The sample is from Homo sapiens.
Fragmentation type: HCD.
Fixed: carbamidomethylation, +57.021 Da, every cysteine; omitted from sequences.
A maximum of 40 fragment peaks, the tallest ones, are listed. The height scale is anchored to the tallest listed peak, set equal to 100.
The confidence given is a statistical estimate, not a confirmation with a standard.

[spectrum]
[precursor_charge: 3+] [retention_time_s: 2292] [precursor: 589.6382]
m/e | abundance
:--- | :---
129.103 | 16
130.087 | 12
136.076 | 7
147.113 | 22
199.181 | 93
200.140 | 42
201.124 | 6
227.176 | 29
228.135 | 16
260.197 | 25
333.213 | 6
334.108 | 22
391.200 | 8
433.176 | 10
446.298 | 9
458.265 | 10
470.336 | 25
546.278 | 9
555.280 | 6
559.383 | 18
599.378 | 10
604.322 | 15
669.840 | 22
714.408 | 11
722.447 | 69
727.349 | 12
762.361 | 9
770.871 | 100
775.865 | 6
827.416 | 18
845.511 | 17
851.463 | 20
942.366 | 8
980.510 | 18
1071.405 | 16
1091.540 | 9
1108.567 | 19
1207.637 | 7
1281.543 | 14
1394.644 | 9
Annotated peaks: {"147.113": "y1 +K", "260.197": "y2 +L", "470.336": "y4 +PI", "599.378": "y5 +E", "714.408": "y6 +D", "851.463": "y7 +H", "980.510": "y8 +E", "1108.567": "y9 +Q", "1207.637": "y10 +V", "604.322": "y10 2+", "669.840": "y11 2+ +M", "727.349": "y12 2+ +D", "770.871": "y13 2+ +S", "827.416": "y14 2+ +L", "227.176": "b2 +LL", "129.103": "y1-H2O", "130.087": "y1-NH3", "1091.540": "y9-NH3", "546.278": "y9-NH3 2+", "762.361": "y13-NH3 2+", "199.181": "a2", "200.140": "int(VQ-CO)", "201.124": "int(LS)", "228.135": "int(VQ)", "334.108": "int(SDM)", "433.176": "int(SDMV)"}
Assignment: LLSDMVQEHDEPILK (confidence 0.99)
Modified residues: none
Molecular formula: C77H127N19O26S
Calculated mass: 1765.8920 Da
Precursor mass error: +0.4 ppm
Explained intensity: 75%
Species: Homo sapiens
Neutral mass: 1765.893 Da
Order not shown by the fragments: P12-I13